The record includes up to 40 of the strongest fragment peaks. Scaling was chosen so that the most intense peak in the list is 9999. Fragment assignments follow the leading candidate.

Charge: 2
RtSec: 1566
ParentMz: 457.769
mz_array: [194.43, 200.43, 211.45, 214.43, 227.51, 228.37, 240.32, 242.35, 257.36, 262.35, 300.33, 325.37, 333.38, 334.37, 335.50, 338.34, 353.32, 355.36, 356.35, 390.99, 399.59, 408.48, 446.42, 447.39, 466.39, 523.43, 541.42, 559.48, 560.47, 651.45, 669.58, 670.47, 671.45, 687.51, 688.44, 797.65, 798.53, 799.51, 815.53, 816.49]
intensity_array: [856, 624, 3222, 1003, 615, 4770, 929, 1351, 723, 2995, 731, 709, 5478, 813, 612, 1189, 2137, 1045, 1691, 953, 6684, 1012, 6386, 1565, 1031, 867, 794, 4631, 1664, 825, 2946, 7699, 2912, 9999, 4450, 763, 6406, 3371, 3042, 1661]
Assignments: 200.43 = a2, 228.37 = b2, 262.35 = y2, 333.38 = y3, 338.34 = b3-H2O, 356.35 = b3, 408.48 = y7²⁺, 446.42 = y4, 447.39 = y4 iso1, 541.42 = y5-H2O, 559.48 = y5, 560.47 = y5 iso1, 669.58 = y6-H2O, 687.51 = y6, 688.44 = y6 iso1, 797.65 = y7-H2O, 815.53 = y7, 816.49 = y7 iso1
Leading candidate: VQQILADK, near certain, 99%
PTMs: none; Precursor neutral mass: 913.523 Da

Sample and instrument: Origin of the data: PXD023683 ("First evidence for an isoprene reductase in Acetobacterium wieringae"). The sample: organism: enrichment culture (Acetobacterium wieringae and Comamonas sp.); material: cells; medium: H2/bicarbonate minimal medium; treatment: isoprene; time: 10 days. The digesting enzyme was trypsin. Fragmentation: HCD; instrument: Orbitrap Fusion Lumos. MS2 resolution: low (0.5 m/z tolerance).